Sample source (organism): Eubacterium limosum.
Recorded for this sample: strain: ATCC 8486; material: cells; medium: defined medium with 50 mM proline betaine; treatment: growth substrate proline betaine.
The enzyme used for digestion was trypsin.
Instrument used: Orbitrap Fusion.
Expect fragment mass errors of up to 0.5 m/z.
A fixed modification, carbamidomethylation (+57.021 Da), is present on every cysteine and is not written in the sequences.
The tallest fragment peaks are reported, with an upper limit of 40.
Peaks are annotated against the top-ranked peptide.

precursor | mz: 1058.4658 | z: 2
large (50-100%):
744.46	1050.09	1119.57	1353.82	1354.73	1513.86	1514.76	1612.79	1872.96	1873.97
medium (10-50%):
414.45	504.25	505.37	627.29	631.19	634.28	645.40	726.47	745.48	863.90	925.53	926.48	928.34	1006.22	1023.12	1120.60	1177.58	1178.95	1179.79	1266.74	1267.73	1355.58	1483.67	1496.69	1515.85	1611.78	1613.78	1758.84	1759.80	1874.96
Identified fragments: 505.37: y4, 634.28: y5, 925.53: y7, 1119.57: y9, 1266.74: y10, 1353.82: y11, 1513.86: y12, 1612.79: y13, 863.90: y14++, 504.25: b4, 1354.73: b11, 1611.78: b13, 1758.84: b14, 1872.96: b15, 926.48: y7 isotope, 1120.60: y9 isotope, 1267.73: y10 isotope, 1355.58: b11 isotope, 1613.78: y13 isotope, 1759.80: b14 isotope, 1873.97: b15 isotope
Best match: TCELVCSFGHYQEFNPK
Certainty: 99%
PTMs: only the fixed ones
Intensity explained: 59%
Backbone bonds with an ion: 12 of 16
Order not fixed by the main ion series: T1-E3, G9-H10, P16-K17